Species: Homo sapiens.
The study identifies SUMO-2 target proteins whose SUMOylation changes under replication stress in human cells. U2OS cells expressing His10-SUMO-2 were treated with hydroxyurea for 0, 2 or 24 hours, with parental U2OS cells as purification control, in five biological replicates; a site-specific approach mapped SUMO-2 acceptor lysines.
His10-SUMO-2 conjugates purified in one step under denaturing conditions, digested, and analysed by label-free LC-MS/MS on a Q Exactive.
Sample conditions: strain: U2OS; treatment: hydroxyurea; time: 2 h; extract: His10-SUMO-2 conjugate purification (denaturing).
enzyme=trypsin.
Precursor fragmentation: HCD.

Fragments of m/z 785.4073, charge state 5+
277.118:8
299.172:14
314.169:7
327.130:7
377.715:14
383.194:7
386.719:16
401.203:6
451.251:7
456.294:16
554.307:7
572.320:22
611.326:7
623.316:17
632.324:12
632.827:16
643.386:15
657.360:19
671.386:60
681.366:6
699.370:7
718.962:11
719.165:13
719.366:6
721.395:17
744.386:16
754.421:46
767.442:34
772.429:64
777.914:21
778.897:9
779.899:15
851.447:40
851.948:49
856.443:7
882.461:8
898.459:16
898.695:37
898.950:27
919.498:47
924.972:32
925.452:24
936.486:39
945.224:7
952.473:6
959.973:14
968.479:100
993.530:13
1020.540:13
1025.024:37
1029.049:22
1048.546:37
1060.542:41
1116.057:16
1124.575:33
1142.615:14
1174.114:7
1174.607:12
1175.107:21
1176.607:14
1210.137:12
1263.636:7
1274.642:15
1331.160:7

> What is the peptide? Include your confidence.
#1 SRGIGTVTFEQSIEAVQAISM[Oxidation]FNGQLLFDRPMHVK (confidence 99%)

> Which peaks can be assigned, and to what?
277.118: FE internal
299.172: AVQ internal
314.169: IEA internal
377.715: b8-18^2
386.719: b8^2
401.203: SIEA internal
451.251: b9-18^2
554.307: b6-18
572.320: b6
611.326: y5
623.316: b12-18^2
632.324: b12^2
632.827: b12^2 iso1
643.386: a7
671.386: b7
744.386: b14-18^2
754.421: b8-18
767.442: y6
772.429: b8
777.914: y13^2
779.899: b15-18^2
851.447: y14^2
851.948: y14^2 iso1
882.461: y7
919.498: b9
924.972: y15^2
936.486: y16-64^2
959.973: y16-17^2
968.479: y16^2
1025.024: y17^2
1029.049: b20-18^2
1048.546: b10
1060.542: y18^2
1116.057: y19-17^2
1124.575: y19^2
1142.615: y9
1174.114: y20^2
1174.607: y20^2 iso1
1175.107: y20^2 iso2
1176.607: b11
1263.636: b12